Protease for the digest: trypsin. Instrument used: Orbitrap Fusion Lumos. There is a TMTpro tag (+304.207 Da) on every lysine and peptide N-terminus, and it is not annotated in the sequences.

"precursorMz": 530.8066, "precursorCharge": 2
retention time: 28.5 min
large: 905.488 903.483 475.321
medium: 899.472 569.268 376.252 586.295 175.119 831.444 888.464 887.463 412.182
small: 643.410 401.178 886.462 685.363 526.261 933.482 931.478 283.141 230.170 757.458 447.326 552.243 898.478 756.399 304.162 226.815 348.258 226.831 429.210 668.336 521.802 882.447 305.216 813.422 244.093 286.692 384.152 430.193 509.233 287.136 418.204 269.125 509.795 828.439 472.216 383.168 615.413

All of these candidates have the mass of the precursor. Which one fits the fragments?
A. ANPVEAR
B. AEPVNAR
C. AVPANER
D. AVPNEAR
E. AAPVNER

The answer is AVPANER, option C. b and y ions that find a matching peak: 3 for A, 3 for B, 9 for C, 5 for D and 7 for E.

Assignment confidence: 99%
Assignments:
y1	175.119
int(PAN)	283.141
y2-17	287.136
y2	304.162
cleaved tag	305.216
a1	348.258
b1	376.252
y3-17	401.178
int(PANE)	412.182
y3	418.204
a2	447.326
y4-17	472.216
b2	475.321
precursor-18^2	521.802
y5-17	569.268
y5	586.295
a4	615.413
b4	643.410
y6-17	668.336
y6	685.363
b5	757.458